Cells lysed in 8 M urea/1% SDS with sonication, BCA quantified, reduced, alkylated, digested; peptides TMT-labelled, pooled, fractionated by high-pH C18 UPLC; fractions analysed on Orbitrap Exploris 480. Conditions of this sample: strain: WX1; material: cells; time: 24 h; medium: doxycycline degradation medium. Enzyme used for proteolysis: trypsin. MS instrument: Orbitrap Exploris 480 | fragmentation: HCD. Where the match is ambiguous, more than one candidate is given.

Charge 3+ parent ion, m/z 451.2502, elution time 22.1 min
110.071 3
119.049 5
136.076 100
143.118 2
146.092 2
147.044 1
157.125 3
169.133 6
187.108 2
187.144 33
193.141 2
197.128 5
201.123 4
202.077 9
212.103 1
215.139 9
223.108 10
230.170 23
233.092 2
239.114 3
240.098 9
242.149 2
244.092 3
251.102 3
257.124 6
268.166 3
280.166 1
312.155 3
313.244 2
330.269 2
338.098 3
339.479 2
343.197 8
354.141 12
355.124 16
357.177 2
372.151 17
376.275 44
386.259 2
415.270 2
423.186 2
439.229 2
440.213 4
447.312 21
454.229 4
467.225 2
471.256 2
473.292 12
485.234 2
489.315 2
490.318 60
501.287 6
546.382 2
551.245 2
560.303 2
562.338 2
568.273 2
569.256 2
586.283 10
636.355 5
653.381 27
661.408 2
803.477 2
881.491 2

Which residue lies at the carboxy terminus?
The residue is lysine (K).

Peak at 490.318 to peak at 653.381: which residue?
They sit 163.063 apart, and that matches tyrosine (Y) (residue mass 163.063).

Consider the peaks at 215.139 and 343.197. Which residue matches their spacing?
Measured gap 128.058 versus residue mass 128.059: a match to glutamine (Q).

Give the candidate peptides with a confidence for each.
TIQQDIYNK(tmt) (confidence 0.99)

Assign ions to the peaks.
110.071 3 n/a
119.049 5 n/a
136.076 100 imm Y
143.118 2 n/a
146.092 2 n/a
147.044 1 n/a
157.125 3 n/a
169.133 6 n/a
187.108 2 n/a
187.144 33 a2
193.141 2 n/a
197.128 5 b2-H2O
201.123 4 n/a
202.077 9 n/a
212.103 1 n/a
215.139 9 b2
223.108 10 n/a
230.170 23 cleaved tag
233.092 2 n/a
239.114 3 n/a
240.098 9 n/a
242.149 2 int. IQ
244.092 3 int. QD
251.102 3 n/a
257.124 6 int. QQ
268.166 3 n/a
280.166 1 n/a
312.155 3 n/a
313.244 2 n/a
330.269 2 n/a
338.098 3 n/a
339.479 2 n/a
343.197 8 b3
354.141 12 n/a
355.124 16 n/a
357.177 2 int. QDI
372.151 17 int. QQD
376.275 44 y1
386.259 2 n/a
415.270 2 n/a
423.186 2 n/a
439.229 2 n/a
440.213 4 n/a
447.312 21 n/a
454.229 4 b4-NH3
467.225 2 n/a
471.256 2 b4
473.292 12 y2-NH3
485.234 2 int. IQQD
489.315 2 n/a
490.318 60 y2
501.287 6 n/a
546.382 2 n/a
551.245 2 n/a
560.303 2 y7-H2O^2
562.338 2 n/a
568.273 2 b5-H2O
569.256 2 b5-NH3
586.283 10 b5
636.355 5 y3-NH3
653.381 27 y3
661.408 2 n/a
803.477 2 n/a
881.491 2 y5